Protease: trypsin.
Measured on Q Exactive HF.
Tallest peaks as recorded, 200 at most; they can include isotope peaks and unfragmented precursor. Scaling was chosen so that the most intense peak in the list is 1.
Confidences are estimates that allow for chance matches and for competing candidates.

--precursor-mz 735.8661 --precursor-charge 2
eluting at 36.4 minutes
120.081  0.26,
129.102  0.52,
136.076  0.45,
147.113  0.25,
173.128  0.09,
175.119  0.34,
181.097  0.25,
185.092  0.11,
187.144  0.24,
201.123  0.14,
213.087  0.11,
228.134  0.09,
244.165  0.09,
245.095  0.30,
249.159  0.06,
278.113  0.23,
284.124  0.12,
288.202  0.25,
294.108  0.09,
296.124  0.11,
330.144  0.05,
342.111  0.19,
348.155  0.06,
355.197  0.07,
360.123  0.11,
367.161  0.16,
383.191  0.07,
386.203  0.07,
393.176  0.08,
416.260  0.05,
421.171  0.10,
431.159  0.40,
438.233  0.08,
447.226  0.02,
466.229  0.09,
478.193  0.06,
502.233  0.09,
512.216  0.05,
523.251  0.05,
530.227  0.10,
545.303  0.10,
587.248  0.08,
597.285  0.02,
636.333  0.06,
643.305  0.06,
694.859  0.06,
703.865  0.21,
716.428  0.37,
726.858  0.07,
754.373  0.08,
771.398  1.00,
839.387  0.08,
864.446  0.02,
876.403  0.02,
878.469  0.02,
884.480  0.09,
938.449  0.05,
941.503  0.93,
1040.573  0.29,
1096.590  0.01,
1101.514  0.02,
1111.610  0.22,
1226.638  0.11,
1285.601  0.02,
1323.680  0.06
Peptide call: M[Oxidation]PN[Deamidated]AVGIPEEQLR
Conf.: confident
Calculated mass: 1469.7184 Da
Precursor error: -0.5 ppm
Bond coverage: 11 of 12
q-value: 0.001
Stretches of unproven order: P8-E9
Explained peaks:
771.398 → y6
941.503 → y8
431.159 → b4
175.119 → y1
245.095 → b2
1040.573 → y9
181.097 → b2-CH4SO
288.202 → y2
1111.610 → y10
703.865 → precursor-CH4SO(2+)
342.111 → b3-H2O
367.161 → b4-CH4SO
284.124 → PN[Deamidated]A internal
213.087 → PN[Deamidated] internal
1226.638 → y11
296.124 → b3-CH4SO
185.092 → PN[Deamidated]-CO internal
360.123 → b3
530.227 → b5
545.303 → y4
228.134 → AVG internal
884.480 → y7
502.233 → a5
466.229 → b5-CH4SO
587.248 → b6
754.373 → y6-NH3
383.191 → PN[Deamidated]AV internal
386.203 → y6(2+)
726.858 → precursor-H2O(2+)
636.333 → b7-CH4SO
1323.680 → y12
416.260 → y3
523.251 → b6-CH4SO
512.216 → b5-H2O
597.285 → PEEQL internal